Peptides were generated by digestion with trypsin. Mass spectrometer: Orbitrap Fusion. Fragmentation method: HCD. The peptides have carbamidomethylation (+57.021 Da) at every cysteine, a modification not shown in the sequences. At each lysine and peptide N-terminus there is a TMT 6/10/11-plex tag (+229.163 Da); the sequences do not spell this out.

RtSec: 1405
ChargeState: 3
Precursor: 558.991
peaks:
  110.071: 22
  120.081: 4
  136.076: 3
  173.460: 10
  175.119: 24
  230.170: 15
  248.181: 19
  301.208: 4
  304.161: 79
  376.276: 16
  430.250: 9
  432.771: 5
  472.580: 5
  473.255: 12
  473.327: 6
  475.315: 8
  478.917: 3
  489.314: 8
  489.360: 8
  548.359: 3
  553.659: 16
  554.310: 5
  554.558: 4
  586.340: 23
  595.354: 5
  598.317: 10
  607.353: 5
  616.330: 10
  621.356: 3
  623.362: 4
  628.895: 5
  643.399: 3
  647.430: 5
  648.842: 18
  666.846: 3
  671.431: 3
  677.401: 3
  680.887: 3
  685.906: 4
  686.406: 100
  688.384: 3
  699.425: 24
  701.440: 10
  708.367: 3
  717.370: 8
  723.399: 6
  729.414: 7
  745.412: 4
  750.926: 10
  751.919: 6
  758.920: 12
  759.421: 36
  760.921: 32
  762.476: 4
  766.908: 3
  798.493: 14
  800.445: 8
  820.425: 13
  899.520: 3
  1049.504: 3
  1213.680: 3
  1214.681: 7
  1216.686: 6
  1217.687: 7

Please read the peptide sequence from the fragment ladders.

For the precursor at m/z 558.991 in charge state 3+, the neutral mass is 1673.951 Da.

b ions in order from the N-terminus, measured from a proton (1.007):
b1 301.208: +300.201 = A with the terminal +229.16
b2 430.250: +129.042 = E
b3 616.330: +186.080 = W
b4 729.414: +113.084 = L/I
b5 800.445: +71.031 = A
b6 899.520: +99.075 = V
Delta (MH+ - H2O - last b): 757.43 = a gap, left open

From these steps alone: AEWLAV[gap 757.43]. Leu and Ile weigh the same, so both are written L.

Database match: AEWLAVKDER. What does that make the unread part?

- K[TMT6plex]DER: calculated 757.429, observed 757.43
Total: 1673.951 Da calculated, 1673.951 Da from the precursor.

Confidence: confident
Peak annotations:
y1	175.12
tag ion	230.17
b1	301.21
y2	304.16
b2	430.25
b3-18	598.32
b3	616.33
y8^2+	623.36
b7^2+	628.90
int. AVKD	643.40
b8-18^2+	677.40
b8^2+	686.41
b4	729.41
b9^2+	750.93
y4-17	759.42
b5	800.45
b6	899.52